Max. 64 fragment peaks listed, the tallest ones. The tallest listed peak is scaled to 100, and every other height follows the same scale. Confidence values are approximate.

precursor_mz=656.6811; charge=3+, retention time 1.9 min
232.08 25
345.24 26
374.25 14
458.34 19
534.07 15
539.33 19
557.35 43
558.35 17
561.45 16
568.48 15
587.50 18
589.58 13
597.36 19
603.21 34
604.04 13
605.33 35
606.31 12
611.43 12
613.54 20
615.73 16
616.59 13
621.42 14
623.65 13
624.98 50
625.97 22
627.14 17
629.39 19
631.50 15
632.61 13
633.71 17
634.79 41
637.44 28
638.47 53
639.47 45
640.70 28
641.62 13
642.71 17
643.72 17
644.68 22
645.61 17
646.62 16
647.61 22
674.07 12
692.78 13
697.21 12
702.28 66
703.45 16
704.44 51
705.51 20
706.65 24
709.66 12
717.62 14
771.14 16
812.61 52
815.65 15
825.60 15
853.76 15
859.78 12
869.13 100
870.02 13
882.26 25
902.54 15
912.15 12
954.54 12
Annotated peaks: y2+ 232.08 | y3+ 345.24 | y4+ 458.34 | b10++ 534.07 | b5+ 557.35 | b5+ M+1 558.35 | y5+ 587.50 | b12-H2O++ 624.98 | b12++ 633.71 | y6+ 702.28 | y6+ M+1 703.45 | y13++ 706.65 | y14++ 771.14 | b15++ 812.61 | b16++ 869.13 | b8+ 882.26 | y8+ 902.54
Best hit: ENIAEPDILASLDELIGR (prob. 90%)
PTMs: none
Formula: C85H142N22O31
Monoisotopic mass: 1967.0211 Da
Error: +0.2 ppm
Bonds covered: 9 of 17
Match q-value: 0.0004
Neutral mass: 1967.021 Da
Residues whose order the peaks leave open: E1-A4, P6-I8, L9-A10, S11-L12, G17-R18

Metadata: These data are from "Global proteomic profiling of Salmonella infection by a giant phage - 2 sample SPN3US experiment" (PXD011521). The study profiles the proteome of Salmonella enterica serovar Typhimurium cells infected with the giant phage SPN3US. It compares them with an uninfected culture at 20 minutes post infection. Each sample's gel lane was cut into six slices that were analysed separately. Digest: trypsin. These spectra were measured on LTQ Orbitrap Velos. The fragment scans are low resolution (about ±0.5 m/z).